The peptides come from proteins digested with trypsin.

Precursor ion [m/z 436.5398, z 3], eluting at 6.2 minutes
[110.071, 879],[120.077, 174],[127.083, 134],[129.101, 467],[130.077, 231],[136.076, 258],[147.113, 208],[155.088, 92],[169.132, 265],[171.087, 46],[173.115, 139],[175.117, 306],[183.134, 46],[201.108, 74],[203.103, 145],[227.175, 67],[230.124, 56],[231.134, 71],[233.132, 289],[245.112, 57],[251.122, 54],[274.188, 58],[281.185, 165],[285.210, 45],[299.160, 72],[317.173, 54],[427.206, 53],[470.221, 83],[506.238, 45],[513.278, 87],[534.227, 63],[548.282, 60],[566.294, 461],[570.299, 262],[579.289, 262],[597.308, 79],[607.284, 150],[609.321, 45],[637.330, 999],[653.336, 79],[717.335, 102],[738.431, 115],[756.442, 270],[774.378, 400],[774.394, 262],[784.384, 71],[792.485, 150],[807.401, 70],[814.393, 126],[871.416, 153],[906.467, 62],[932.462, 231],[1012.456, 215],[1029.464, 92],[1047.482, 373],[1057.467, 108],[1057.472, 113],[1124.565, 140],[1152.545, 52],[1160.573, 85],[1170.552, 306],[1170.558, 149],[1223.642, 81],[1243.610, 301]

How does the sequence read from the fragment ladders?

The precursor is at m/z 436.5398, its charge is 3+, and its neutral mass is 1306.598 Da.

The y series goes from the C-terminus, and its starting value is water plus a proton (19.018):
y1 175.117: +156.099 = R
y2 274.188: +99.071 = V
y4 566.294: +292.106 = possibly E + Y (order not shown)
y5 637.330: +71.036 = A
y6 774.394: +137.064 = H
y8 932.462: +158.068 = possibly A + S, or G + T (order not shown)
y9 1047.482: +115.020 = D
y10 1160.573: +113.091 = L/I
The whole peptide (MH+) lies 147.03 above the last y ion, matching M(+15.99)

Putting the steps together: M[Oxidation]LD(158.068 Da)HA(292.106 Da)VR. This is not a full sequence. L = Leu or Ile.

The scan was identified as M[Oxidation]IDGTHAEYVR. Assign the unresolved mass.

- GT: calculated 158.069, observed 158.068
- EY: calculated 292.106, observed 292.106
Whole peptide: calculated 1306.598 Da, measured 1306.598.

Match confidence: 0.99
Annotated peaks: 175.117 is y1+; 274.188 is y2+; 566.294 is y4+; 637.330 is y5+; 774.394 is y6+; 932.462 is y8+; 1047.482 is y9+; 1160.573 is y10+; 534.227 is b5+; 548.282 is y4-H2O+; 1029.464 is y9-H2O+; 607.284 is b6-CH4SO+; 233.132 is a2+; 110.071 is immonium H; 136.076 is immonium Y